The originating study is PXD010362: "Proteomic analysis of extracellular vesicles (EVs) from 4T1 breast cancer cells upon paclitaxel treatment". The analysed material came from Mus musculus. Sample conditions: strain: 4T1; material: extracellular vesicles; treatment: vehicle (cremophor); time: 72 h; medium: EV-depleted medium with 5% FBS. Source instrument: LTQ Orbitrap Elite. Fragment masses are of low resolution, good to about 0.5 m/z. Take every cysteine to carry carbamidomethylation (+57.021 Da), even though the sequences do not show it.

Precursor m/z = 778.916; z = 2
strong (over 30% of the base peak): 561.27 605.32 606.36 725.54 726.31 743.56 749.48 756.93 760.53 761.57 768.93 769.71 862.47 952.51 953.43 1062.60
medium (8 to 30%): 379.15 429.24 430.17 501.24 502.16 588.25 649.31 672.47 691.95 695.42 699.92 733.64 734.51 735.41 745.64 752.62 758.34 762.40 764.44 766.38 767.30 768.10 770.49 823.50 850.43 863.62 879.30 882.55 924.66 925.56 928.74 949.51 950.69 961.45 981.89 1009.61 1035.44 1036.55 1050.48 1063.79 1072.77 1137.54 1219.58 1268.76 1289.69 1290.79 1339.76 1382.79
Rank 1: (-17.03)-QRQVTVQEGPLYR - firm
Formula: C68H109N21O21
Monoisotopic mass: 1555.8107 Da
Source protein: Immunoglobulin superfamily member 3 (Igsf3, Q6ZQA6)
Location: 20-32
Stretches of unproven order: Q1-R2, Q3-V4, P10-L11
Identified fragments: 379.15 = b3-NH3, 588.25 = y5-NH3, 605.32 = y5, 606.36 = y5 iso1, 695.42 = b6, 734.51 = y6, 735.41 = y6 iso1, 769.71 = prec-H2O^2+, 823.50 = b7, 862.47 = y7, 863.62 = y7 iso1, 952.51 = b8, 953.43 = b8 iso1, 961.45 = y8, 1009.61 = b9, 1062.60 = y9, 1063.79 = y9 iso1, 1219.58 = b11, 1289.69 = y11, 1290.79 = y11 iso1, 1382.79 = b12